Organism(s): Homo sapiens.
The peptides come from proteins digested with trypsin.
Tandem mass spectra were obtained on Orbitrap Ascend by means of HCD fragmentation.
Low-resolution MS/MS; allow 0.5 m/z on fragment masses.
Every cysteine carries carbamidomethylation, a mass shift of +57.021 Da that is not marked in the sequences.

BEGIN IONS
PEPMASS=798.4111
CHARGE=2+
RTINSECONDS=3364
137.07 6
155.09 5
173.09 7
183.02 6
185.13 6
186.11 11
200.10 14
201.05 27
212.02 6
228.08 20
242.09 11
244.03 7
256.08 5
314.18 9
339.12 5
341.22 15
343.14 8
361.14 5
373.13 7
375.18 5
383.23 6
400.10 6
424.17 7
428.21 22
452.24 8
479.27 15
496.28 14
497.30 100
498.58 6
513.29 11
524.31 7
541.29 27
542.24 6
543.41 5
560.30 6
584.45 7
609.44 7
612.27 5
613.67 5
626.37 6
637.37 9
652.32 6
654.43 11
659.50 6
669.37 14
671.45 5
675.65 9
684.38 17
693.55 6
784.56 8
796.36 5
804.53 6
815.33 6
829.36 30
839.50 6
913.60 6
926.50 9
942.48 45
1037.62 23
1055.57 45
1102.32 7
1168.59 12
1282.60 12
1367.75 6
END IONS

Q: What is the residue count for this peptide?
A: The peptide is 15 residues long.

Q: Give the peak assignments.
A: 497.30 y5; 942.48 y9; 1055.57 y10; 829.36 y8; 541.29 b5; 201.05 b2; 1037.62 y10-H2O; 428.21 b4; 479.27 y5-H2O; 669.37 y7; 1282.60 y12; 1168.59 y11; 654.43 b6; 242.09 y2; 513.29 a5; 314.18 b3; 637.37 b6-NH3; 343.14 y3; 173.09 a2; 524.31 b5-NH3; 183.02 b2-H2O; 626.37 a6; 137.07 y1-H2O; 542.24 b5 isotope; 383.23 y4-NH3; 652.32 y7-NH3; 612.27 y6; 155.09 y1

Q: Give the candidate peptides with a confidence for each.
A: AEINILLCGDPGTSK(+8) (prob. 99%)

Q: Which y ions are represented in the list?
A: y1, y2, y3, y5, y6, y7, y8, y9, y10, y11 and y12.

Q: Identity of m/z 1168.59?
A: It is y11 at m/z 1168.59: the last 11 residues (ILLCGDPGTSK), charge 1+.

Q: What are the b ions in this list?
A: b2, b3, b4, b5 and b6.